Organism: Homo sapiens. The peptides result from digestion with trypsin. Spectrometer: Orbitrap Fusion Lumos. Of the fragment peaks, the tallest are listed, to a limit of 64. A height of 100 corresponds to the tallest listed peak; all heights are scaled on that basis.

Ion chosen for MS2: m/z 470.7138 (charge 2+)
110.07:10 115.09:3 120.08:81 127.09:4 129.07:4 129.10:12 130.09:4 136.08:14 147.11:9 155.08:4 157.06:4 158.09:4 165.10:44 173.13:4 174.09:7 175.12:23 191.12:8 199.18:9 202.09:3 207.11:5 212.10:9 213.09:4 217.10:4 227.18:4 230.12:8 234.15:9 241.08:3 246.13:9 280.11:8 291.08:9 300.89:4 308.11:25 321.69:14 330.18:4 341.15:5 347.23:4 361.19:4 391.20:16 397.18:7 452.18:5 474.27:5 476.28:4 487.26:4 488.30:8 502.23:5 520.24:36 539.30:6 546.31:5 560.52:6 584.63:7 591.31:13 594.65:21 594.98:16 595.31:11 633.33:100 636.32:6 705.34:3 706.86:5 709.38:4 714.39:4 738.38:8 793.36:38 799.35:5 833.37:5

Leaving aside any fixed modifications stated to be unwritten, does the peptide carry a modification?
Yes. Modification entry: carbamidomethylation on C2.

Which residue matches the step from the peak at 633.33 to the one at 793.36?
Spacing 160.03 -> cysteine (C) with carbamidomethylation, residue mass 160.03.

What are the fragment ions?
175.12 (y1), 391.20 (y3), 520.24 (y4), 633.33 (y5), 793.36 (y6), 397.18 (y6++), 308.11 (b2), 158.09 (y1-NH3), 502.23 (y4-H2O), 280.11 (a2), 120.08 (imm(F))

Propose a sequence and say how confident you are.
FC(cam)LESER
Conf.: secure
Close rivals: none in contention